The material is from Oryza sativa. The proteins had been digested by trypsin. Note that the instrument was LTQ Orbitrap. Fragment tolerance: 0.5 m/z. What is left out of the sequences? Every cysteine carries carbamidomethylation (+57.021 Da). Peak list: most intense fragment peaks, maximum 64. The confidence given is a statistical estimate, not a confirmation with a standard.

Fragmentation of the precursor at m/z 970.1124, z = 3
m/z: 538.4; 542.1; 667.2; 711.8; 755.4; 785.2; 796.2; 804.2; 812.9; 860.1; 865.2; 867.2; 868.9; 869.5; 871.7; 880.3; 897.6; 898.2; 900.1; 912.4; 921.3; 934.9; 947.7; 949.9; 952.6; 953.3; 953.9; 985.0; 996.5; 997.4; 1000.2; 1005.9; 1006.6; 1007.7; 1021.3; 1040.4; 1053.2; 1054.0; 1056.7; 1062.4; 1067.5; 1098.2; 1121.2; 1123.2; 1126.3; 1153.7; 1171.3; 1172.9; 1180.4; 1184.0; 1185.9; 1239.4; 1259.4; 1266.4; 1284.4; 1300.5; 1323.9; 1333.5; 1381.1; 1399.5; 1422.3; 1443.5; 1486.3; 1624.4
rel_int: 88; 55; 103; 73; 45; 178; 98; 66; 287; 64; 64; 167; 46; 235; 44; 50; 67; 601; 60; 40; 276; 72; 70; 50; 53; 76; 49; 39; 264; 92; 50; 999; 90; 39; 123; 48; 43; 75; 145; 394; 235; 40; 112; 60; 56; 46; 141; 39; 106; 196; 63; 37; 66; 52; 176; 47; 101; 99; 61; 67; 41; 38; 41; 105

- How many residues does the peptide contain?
  Its length is 26 residues.

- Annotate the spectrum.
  [(538.4, "y4"), (667.2, "y5"), (796.2, "y6"), (867.2, "y7"), (1067.5, "y9"), (1180.4, "y10"), (711.8, "y12^2+"), (755.4, "y13^2+"), (1624.4, "y14"), (812.9, "y14^2+"), (869.5, "y15^2+"), (1005.9, "y17^2+"), (1062.4, "y18^2+"), (1098.2, "y19^2+"), (1126.3, "y20^2+"), (1184.0, "y21^2+"), (1333.5, "y24^2+"), (542.1, "b5"), (785.2, "b8"), (898.2, "b9"), (1171.3, "b11"), (1284.4, "b12"), (1399.5, "b13"), (921.3, "b17^2+"), (1021.3, "b19^2+"), (1056.7, "b20^2+"), (1121.2, "b21^2+"), (1185.9, "b22^2+"), (1259.4, "b23^2+"), (1323.9, "b24^2+"), (880.3, "b9-H2O"), (1266.4, "b12-H2O"), (912.4, "b17-H2O^2+")]

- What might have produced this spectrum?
  * IEDAIDGAISWLDSNQLAEAEEFEDK - secure

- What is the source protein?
  Os03g0276500 protein (Os03g0276500, A3AGK4), residues 576 to 601.

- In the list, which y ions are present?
  y4, y5, y6, y7, y9, y10, y12, y13, y14, y15, y17, y18, y19, y20, y21 and y24.

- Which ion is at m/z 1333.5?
  It is y24^2+ at m/z 1333.5: the last 24 residues (DAIDGAISWLDSNQLAEAEEFEDK), charge 2+.